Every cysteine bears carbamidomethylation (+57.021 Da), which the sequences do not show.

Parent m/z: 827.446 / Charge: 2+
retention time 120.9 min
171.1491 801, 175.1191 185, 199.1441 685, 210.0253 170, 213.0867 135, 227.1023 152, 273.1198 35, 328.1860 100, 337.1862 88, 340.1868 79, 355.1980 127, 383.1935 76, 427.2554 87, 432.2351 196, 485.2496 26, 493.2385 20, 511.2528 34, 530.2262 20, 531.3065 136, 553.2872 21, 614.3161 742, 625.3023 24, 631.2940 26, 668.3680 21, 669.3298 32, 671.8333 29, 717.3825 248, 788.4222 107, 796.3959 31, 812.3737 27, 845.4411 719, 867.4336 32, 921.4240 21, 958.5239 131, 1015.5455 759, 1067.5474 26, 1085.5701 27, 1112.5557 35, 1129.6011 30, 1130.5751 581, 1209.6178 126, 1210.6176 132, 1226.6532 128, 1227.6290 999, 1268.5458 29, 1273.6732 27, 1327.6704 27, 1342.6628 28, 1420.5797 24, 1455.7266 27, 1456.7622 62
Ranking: {"VVLDPN(+0.98)GIGAWVAWR": "98%"}
PTMs: deamidation on N6
Formula: C78H116N20O20
Calculated monoisotopic mass: 1652.8675 Da
Share of listed intensity explained: 81%
Bonds covered: 12 of 14
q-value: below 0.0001
Measured neutral mass: 1652.877 Da
Order not shown by the fragments: A13-W14
Peak identities: 171.1491: a2+ | 175.1191: y1+ | 199.1441: b2+ | 213.0867: internal DP | 328.1860: internal VLD | 383.1935: internal PN(+0.98)GI | 427.2554: b4+ | 432.2351: y3+ | 511.2528: internal PN(+0.98)GIGA | 531.3065: y4+ | 614.3161: y11++ | 671.8333: y12++ | 717.3825: y5+ | 788.4222: y6+ | 845.4411: y7+ | 958.5239: y8+ | 1015.5455: y9+ | 1130.5751: y10+ | 1227.6290: y11+ | 1342.6628: y12+ | 1455.7266: y13+

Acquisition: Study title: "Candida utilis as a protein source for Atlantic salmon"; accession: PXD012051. Sample origin: Salmo salar. Conditions of this sample: material: blood plasma. For digestion, trypsin was used. Mass spectrometer used: Q Exactive.